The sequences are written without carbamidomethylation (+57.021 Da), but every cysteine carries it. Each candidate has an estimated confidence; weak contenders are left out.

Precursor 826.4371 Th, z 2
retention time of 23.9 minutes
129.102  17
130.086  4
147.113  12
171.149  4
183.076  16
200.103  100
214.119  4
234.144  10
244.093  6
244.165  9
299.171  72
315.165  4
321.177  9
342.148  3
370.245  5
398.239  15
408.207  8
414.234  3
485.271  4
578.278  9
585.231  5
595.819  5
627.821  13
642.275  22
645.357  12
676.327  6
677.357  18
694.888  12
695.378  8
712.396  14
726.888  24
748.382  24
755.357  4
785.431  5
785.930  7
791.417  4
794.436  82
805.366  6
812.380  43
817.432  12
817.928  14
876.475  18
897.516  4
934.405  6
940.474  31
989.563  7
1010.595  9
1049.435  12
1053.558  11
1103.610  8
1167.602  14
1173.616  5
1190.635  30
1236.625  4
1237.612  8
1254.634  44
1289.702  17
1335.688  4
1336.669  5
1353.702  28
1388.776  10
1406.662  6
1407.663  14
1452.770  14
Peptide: AQVVSNLKGISM(+15.99)SSSK 99%
Mods: oxidation on M12
Precursor mass error: -0.9 ppm
Intensity explained: 89%
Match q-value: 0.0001
Organism: Homo sapiens
Observed mass: 1650.860 Da
Stretches of unproven order: A1-Q2, S11-M12
Labelled peaks: 129.102 (y1-H2O), 130.086 (y1-NH3), 147.113 (y1), 183.076 (b2-NH3), 200.103 (b2), 234.144 (y2), 299.171 (b3), 315.165 (internal-SNL), 321.177 (y3), 370.245 (a4), 398.239 (b4), 408.207 (y4), 414.234 (internal-QVVS), 485.271 (b5), 578.278 (y6-CH4SO), 595.819 (y12-CH4SO++), 627.821 (y12++), 642.275 (y6), 645.357 (y13-CH4SO++), 677.357 (y13++), 694.888 (y14-CH4SO++), 712.396 (b7), 726.888 (y14++), 748.382 (y8-CH4SO), 755.357 (y7), 794.436 (precursor-CH4SO++), 812.380 (y8), 817.432 (precursor-H2O++), 817.928 (precursor-NH3++), 876.475 (y9-CH4SO), 897.516 (b9), 940.474 (y9), 989.563 (y10-CH4SO), 1010.595 (b10), 1053.558 (y10), 1103.610 (y11-CH4SO), 1167.602 (y11), 1190.635 (y12-CH4SO), 1236.625 (y12-H2O), 1237.612 (y12-NH3), 1254.634 (y12), 1289.702 (y13-CH4SO), 1335.688 (y13-H2O), 1336.669 (y13-NH3), 1353.702 (y13), 1388.776 (y14-CH4SO), 1452.770 (y14)

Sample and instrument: Species: Homo sapiens. Recorded for this sample: material: right atrium biopsy; clinical group: mitral valve regurgitation; fraction: 4. Proteins were cut into peptides with trypsin. Acquisition: HCD on Q Exactive.